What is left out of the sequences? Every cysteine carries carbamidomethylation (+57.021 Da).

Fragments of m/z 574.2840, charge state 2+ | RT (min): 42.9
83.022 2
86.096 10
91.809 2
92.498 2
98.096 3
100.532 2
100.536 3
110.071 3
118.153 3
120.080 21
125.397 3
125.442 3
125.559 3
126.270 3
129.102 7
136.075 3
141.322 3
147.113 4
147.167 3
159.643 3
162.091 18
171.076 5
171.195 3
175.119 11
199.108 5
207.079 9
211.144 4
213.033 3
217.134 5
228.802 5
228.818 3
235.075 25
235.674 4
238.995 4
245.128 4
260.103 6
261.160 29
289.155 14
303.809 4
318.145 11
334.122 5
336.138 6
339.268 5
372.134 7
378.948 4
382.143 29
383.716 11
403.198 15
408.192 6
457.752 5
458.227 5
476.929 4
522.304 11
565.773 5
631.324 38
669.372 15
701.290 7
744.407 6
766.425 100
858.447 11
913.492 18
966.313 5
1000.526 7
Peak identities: 175.119 [y1], 522.304 [y4], 669.372 [y5], 766.425 [y6], 383.716 [y6^2], 913.492 [y7], 1000.526 [y8], 235.075 [b2], 382.143 [b3], 171.076 [b2-CH4SO], 318.145 [b3-CH4SO], 207.079 [a2], 565.773 [parent-NH3^2], 217.134 [int FP-CO], 245.128 [int FP], 408.192 [int PFY], 86.096 [imm(L/I)], 120.080 [imm(F)], 136.075 [imm(Y)]
ID: M(+15.99)SFPFYIAR
How sure: secure, 99%
Molecular formula: C55H78N12O13S; Monoisotopic mass: 1146.5532 Da; Error: +0.2 ppm; Share of listed intensity explained: 53%; Precursor neutral mass: 1146.553 Da; Order taken from the database: Y6-A8

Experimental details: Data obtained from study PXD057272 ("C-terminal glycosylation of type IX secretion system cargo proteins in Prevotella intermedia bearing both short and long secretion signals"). Sampled organism(s): Prevotella intermedia ATCC 25611 = DSM 20706. For digestion, trypsin was used. Mass spectrometer used: Orbitrap Fusion Lumos.